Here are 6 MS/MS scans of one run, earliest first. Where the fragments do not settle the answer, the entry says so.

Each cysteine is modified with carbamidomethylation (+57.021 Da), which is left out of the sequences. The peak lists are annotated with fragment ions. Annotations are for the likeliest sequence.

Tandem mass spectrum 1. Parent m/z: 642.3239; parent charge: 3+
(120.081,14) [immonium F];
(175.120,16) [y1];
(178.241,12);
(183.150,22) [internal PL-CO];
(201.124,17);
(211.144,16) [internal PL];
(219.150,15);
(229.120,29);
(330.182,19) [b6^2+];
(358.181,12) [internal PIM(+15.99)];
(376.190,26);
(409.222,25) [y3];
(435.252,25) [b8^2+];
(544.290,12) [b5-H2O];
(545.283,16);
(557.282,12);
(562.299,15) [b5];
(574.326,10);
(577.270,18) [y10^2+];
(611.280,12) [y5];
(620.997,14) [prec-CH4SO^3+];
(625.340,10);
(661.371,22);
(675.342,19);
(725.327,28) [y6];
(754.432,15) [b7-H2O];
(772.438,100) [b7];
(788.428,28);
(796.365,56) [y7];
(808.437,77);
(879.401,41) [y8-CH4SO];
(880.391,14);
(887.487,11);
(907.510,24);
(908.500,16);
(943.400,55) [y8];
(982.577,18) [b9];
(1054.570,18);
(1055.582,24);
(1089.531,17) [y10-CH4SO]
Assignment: KGW(+3.99)SVPLPIM(+15.99)ANSDFSR 0.85
Modified residues: oxidation to kynurenine on W3 and oxidation on M10 | Matched intensity: 58% | Protein match: Large ribosomal subunit protein uL4 (rpl-4, O02056) | Position in protein: 275-291

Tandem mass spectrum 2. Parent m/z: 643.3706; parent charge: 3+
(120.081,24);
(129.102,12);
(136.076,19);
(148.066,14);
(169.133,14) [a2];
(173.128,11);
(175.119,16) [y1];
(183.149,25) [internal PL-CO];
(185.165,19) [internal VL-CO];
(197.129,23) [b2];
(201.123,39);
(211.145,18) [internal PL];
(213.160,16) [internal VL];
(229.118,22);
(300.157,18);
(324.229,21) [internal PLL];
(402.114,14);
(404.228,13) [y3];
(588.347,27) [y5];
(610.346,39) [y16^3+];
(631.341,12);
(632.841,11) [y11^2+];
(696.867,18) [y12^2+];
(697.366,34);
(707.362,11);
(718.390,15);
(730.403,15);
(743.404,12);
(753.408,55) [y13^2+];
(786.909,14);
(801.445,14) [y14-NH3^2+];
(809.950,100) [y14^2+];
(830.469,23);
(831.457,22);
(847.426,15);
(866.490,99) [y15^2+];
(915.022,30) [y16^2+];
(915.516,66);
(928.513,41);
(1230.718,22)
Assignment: VPLLLQQQGVLEAITQR with a sodium ion in place of a proton (+21.982 Da) (unlocalised) 0.90
Protein match: CTP synthase (ctps-1, A0A8S4QD99) | Position in protein: 277-293

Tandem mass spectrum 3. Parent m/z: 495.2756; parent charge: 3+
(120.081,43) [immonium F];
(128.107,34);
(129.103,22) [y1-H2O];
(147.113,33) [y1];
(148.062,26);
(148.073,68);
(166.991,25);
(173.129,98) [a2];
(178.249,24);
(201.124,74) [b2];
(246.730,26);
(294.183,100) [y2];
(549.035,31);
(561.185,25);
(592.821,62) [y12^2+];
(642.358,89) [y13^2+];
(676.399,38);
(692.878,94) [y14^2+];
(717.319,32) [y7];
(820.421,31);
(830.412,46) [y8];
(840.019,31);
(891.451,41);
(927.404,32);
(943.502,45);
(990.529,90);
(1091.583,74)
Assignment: VTVAGLILAGSADFK with a sodium ion in place of a proton (+21.982 Da); the site is not settled 0.90
Protein match: Eukaryotic peptide chain release factor subunit 1 (erfa-1, O16520) | Position in protein: 227-241

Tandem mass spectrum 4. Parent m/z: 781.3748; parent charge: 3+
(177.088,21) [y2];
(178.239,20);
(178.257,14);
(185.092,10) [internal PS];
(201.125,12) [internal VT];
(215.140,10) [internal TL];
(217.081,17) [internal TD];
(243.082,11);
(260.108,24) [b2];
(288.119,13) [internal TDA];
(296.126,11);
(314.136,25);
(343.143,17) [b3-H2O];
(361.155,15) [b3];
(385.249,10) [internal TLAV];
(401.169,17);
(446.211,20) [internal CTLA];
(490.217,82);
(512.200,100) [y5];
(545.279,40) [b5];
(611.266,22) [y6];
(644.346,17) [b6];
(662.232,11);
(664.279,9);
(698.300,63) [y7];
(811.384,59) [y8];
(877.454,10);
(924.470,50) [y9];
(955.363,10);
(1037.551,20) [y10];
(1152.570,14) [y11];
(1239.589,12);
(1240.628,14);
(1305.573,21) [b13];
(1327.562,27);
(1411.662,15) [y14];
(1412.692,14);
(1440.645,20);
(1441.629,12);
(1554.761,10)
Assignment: VCTLAVTDAGDSDIILSVPSESA with a sodium ion in place of a proton (+21.982 Da); the site is not settled 0.90
Protein match: Large ribosomal subunit protein eL30 (rpl-30, Q9XWS4) | Position in protein: 93-115

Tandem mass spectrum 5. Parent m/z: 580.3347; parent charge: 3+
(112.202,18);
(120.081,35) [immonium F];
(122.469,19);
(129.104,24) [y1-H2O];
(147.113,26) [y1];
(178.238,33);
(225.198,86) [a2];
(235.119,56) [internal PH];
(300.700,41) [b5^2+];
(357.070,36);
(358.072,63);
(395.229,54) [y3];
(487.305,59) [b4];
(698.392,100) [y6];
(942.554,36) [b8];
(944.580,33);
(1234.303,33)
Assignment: (+26.02)-LLPHIVENVGFVFTK 0.35

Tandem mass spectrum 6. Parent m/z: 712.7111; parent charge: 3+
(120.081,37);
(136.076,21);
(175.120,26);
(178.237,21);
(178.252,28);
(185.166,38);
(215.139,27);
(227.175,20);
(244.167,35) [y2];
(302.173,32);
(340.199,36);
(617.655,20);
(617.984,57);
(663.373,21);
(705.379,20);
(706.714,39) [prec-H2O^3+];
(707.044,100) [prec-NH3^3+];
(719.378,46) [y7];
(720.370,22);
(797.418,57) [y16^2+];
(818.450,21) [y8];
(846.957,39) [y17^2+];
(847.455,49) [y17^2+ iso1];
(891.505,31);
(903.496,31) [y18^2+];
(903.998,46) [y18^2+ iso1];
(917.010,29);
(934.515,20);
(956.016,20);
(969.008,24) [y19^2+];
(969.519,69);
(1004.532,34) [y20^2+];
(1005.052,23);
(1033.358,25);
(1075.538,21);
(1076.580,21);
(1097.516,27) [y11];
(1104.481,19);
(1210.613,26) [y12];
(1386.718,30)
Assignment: QAMLVGVNLLADAVSVTMGPK with a sodium ion in place of a proton (+21.982 Da); the site is not settled 0.90
Protein match: Chaperonin homolog Hsp-60, mitochondrial (hsp-60, P50140) | Position in protein: 29-49

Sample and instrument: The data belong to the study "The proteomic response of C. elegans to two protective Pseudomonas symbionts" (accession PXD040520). Sample source (organism): Caenorhabditis elegans. The study asks how two protective Pseudomonas isolates from the natural C. elegans microbiota change the host proteome. Wild-type worms were raised on peptone-free medium plates with lawns of P. lurida MYb11, P. fluorescens MYb115 or the control E. coli OP50, and were harvested as young adults, with four biological replicates per diet. The sample: material: whole body; genotype: wild type; treatment: Pseudomonas lurida MYb11; time: 12 h post L4 (young adult); medium: peptone-free medium plates. Enzyme used for proteolysis: trypsin. Precursors were fragmented using HCD; instrument: Orbitrap Fusion Lumos.